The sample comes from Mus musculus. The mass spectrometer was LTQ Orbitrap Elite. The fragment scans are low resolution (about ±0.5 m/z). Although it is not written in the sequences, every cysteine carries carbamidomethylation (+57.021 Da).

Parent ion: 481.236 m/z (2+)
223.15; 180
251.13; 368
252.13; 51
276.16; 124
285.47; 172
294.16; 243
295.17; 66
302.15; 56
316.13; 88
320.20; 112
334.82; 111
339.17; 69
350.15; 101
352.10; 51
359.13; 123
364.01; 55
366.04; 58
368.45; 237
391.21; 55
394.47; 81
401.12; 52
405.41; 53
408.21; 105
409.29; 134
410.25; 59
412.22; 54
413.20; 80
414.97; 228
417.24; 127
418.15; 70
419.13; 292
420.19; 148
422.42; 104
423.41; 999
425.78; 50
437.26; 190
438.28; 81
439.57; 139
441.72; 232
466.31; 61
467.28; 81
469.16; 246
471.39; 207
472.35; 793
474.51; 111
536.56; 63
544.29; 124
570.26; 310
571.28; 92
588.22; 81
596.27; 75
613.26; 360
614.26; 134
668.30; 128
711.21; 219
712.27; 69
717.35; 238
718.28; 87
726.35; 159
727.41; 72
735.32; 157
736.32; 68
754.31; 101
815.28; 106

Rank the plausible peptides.
HIS[Phospho]IHFK
Est. probability: 0.99

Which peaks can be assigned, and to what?
a2 = 223.15, b2 = 251.13, y2-H2O = 276.16, y2 = 294.16, b3-H3PO4 = 320.20, y3-H2O or y6 2+ = 413.20, precursor-H2O 2+ = 472.35, y4 = 544.29, b5-H3PO4 = 570.26, b5-H3PO4 iso1 = 571.28, y5-H3PO4 = 613.26, y5-H3PO4 iso1 = 614.26, b5 = 668.30, y5 = 711.21, y5 iso1 = 712.27, b6-H3PO4 = 717.35, b6-H3PO4 iso1 = 718.28, y6-H3PO4 = 726.35, y6-H3PO4 iso1 = 727.41, b6 = 815.28

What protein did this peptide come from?
Biliverdin reductase A (Blvra, Q9CY64), residues 227 to 233.

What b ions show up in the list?
b2, b5 and b6.

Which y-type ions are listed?
y2, y4 and y5.